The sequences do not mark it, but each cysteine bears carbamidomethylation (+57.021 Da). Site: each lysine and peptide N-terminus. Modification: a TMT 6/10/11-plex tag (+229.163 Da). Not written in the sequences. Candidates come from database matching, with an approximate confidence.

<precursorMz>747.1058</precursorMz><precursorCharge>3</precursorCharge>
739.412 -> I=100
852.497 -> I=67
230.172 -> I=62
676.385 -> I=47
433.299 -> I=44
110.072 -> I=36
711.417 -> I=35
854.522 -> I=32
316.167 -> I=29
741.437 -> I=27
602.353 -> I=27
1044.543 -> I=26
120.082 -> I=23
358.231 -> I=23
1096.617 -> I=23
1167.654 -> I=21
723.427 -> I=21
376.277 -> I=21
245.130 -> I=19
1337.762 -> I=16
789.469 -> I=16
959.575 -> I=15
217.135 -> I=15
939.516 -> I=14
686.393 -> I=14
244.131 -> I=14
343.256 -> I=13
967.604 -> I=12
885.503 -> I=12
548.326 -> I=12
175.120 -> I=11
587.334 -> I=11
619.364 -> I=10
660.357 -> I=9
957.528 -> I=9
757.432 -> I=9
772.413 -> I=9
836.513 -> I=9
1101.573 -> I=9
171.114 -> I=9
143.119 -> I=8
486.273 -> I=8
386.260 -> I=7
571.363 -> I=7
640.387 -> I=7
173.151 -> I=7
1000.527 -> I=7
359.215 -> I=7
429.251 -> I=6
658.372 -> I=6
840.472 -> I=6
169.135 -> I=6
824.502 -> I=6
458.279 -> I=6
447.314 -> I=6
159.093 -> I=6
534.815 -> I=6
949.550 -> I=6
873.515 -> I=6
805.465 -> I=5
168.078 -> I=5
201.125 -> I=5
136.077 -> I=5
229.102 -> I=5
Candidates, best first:
1. QPFHIPFALGLLGADGK: 99%
PTMs: only the fixed ones
Elemental formula: C101[13C]8H169N23[15N]2O25
Explained intensity: 68%
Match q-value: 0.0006
Protein: Aminopeptidase N (pepN, Q0KCX9)
Residues: 491-507
Neutral mass: 2238.296 Da
Matched peaks: 376.277 -> y(1); 433.299 -> y(2); 548.326 -> y(3); 619.364 -> y(4); 676.385 -> y(5); 789.469 -> y(6); 959.575 -> y(8); 358.231 -> b(1); 602.353 -> b(3); 739.412 -> b(4); 852.497 -> b(5); 949.550 -> b(6); 1096.617 -> b(7); 1167.654 -> b(8); 1337.762 -> b(10); 658.372 -> y(5)-H2O; 711.417 -> a(4); 824.502 -> a(5); 741.437 -> precursor-NH3³⁺; 143.119 -> int LG-CO; 171.114 -> int LG; 217.135 -> int PF-CO; 245.130 -> int PF; 316.167 -> int PFA; 429.251 -> int IPFA; 486.273 -> int PFALG; 110.072 -> immonium H; 120.082 -> immonium F; 230.172 -> tag ion

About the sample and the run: Biological source: Cupriavidus necator H16. Sample details: strain: H16; material: cells. The protein sample was treated with trypsin for digestion. The experiment used Q Exactive as its mass spectrometer. Multiply charged fragments may be listed at their singly charged m/z, since the data were charge-deconvoluted.